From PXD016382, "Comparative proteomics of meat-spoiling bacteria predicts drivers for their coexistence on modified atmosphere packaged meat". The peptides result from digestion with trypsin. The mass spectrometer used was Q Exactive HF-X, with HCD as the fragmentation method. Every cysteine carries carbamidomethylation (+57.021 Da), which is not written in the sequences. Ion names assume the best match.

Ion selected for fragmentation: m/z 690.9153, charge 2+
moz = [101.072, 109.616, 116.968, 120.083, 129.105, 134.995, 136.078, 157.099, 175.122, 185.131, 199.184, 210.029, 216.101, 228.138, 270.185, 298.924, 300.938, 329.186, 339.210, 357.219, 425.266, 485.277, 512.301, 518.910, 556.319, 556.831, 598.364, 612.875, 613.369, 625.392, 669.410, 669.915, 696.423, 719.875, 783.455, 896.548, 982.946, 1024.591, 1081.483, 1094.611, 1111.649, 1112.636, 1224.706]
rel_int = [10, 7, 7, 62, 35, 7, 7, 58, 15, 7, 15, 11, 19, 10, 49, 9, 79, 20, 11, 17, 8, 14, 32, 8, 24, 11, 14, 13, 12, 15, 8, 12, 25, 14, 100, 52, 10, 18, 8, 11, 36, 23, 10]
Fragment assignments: 783.455: y7, 157.099: b1, 896.548: y8, 270.185: b2, 1111.649: y10, 129.105: a1, 512.301: y4, 696.423: y6, 556.319: y10++, 329.186: internal LSQ, 216.101: internal SQ, 1024.591: y9, 357.219: b3, 625.392: y5, 175.122: y1, 598.364: b5, 485.277: b4, 612.875: y11++, 1094.611: y10-NH3, 339.210: b3-H2O, 1224.706: y11, 101.072: imm(Q), 425.266: y3, 185.131: internal AL
Suggested sequence: [Carbamyl]-LLSQLSALSHIR
How sure: 0.85
Chemical formula: C60H105N19O18
Monoisotopic mass: 1379.7885 Da
Precursor mass error: +19.9 ppm
Matched intensity: 66%
Protein: Bacteriocin immunity protein (BTBSAS_260014, A0A2X0S7H9)
Species: Brochothrix thermosphacta
Measured neutral mass: 1379.816 Da